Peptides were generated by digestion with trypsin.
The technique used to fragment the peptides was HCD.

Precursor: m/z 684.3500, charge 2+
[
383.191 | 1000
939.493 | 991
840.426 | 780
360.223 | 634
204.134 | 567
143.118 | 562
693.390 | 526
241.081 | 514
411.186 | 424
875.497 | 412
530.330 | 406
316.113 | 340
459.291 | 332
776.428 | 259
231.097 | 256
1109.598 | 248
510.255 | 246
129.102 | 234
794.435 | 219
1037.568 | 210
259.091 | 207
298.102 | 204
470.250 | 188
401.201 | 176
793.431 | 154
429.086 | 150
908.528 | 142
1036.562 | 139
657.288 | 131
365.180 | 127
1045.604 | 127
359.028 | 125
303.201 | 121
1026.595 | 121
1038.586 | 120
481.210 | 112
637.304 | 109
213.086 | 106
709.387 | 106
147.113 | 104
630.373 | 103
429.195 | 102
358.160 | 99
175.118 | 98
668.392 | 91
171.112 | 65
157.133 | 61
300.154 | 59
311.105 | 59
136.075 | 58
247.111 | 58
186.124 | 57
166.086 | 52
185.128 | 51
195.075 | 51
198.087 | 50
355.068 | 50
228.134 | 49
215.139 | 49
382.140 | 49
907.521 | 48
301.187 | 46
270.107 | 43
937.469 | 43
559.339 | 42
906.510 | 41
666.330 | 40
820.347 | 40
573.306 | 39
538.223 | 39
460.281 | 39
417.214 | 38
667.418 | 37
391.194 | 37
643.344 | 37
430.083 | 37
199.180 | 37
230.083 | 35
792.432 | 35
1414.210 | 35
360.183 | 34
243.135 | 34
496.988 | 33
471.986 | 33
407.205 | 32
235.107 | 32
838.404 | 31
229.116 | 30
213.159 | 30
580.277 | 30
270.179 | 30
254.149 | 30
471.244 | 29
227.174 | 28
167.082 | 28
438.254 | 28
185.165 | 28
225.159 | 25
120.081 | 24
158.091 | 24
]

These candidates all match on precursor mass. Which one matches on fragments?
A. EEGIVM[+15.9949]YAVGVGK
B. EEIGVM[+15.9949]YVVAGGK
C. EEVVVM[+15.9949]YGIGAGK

Answer: A
b and y ions matched to peaks: 14 for A, 10 for B and 5 for C.

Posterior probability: 90%
Peak annotations:
y1-H2O 129.102
imm(Y) 136.075
int(GI-CO) 143.118
y1 147.113
int(GI) 171.112
int(IV-CO) 185.165
y2-H2O 186.124
y2 204.134
int(IV) 213.159
int(AVG) 228.134
a2 231.097
int(YA) 235.107
b2-H2O 241.081
int(VM[+15.9949]) 247.111
b2 259.091
int(GIV) 270.179
b3-H2O 298.102
int(EGI) 300.154
y3 303.201
int(M[+15.9949]Y) 311.105
b3 316.113
y4 360.223
int(M[+15.9949]YA) 382.140
int(YAVG) 391.194
a4 401.201
b4-H2O 411.186
int(GIVM[+15.9949]) 417.214
b4 429.195
y9-CH4SO^2 438.254
y5 459.291
y9^2 470.250
int(VM[+15.9949]YA) 481.210
b5-H2O 510.255
y6 530.330
b6-H2O 657.288
y7 693.390
y8-CH4SO 776.428
b7-H2O 820.347
y8 840.426
y9-CH4SO 875.497
y9 939.493
y11-CH4SO 1045.604
y11 1109.598